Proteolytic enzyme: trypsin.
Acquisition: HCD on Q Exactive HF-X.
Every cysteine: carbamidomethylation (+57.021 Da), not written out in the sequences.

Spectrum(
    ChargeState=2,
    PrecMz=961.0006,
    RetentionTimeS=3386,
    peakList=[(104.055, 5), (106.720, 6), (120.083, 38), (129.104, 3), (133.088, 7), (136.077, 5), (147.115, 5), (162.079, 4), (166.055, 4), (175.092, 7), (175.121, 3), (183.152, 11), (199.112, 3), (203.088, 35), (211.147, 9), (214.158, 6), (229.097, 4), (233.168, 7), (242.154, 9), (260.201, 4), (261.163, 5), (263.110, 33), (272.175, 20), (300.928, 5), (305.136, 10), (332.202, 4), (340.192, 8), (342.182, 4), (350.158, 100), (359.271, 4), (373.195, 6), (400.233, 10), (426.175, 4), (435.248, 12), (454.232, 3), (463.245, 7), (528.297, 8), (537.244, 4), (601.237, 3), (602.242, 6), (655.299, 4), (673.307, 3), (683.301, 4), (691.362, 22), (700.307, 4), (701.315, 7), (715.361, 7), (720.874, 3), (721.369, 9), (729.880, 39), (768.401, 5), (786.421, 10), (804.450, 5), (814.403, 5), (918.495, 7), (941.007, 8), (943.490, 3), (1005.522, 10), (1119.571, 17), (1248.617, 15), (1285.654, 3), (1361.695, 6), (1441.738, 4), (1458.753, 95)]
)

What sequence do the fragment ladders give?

Precursor: m/z 961.0006; charge: 2+; neutral mass: 1919.987 Da.

y ladder, read from the C-terminal end, beginning with water plus a proton (19.018):
y1 175.121: +156.103 = R
y2 272.175: +97.054 = P
y3 400.233: +128.058 = Q
y4 528.297: +128.064 = Q
y5 691.362: +163.065 = Y
y6 804.450: +113.088 = L/I
y7 918.495: +114.045 = N
y8 1005.522: +87.027 = S
y9 1119.571: +114.049 = N
y10 1248.617: +129.046 = E
y11 1361.695: +113.078 = L/I
y12 1458.753: +97.058 = P
Subtract the last y ion from the whole peptide (MH+): 462.24 = a gap of unknown composition

b series, reading in from the N-terminus, initial value a proton (1.007):
b2 203.088: +202.081 = a gap (could be A + M, or T + T, in either order)
b3 350.158: +147.070 = F
b4 463.245: +113.087 = L/I

These steps get as far as <202.081>FLPLENSNLYQQPR, leaving the gaps open. Leu and Ile weigh the same, so both are written L.

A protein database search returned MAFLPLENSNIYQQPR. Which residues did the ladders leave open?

202.081 = MA (calculated 202.078)
Whole peptide: calculated 1919.956 Da, measured 1919.987.

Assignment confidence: near certain
Annotation: y1 = 175.121; y2 = 272.175; y3 = 400.233; y4 = 528.297; y5 = 691.362; y6 = 804.450; y7 = 918.495; y8 = 1005.522; y9 = 1119.571; y10 = 1248.617; y11 = 1361.695; y12 = 1458.753; y12++ = 729.880; y13++ = 786.421; b2 = 203.088; b3 = 350.158; b4 = 463.245; y12-NH3 = 1441.738; y12-H2O++ = 720.874; y12-NH3++ = 721.369; a2 = 175.092; a4 = 435.248; LP-CO internal = 183.152; LP internal = 211.147; FL-CO internal = 233.168; FL internal = 261.163; AFL internal = 332.202; PLE internal = 340.192; Imm-M = 104.055; Imm-F = 120.083; Imm-Y = 136.077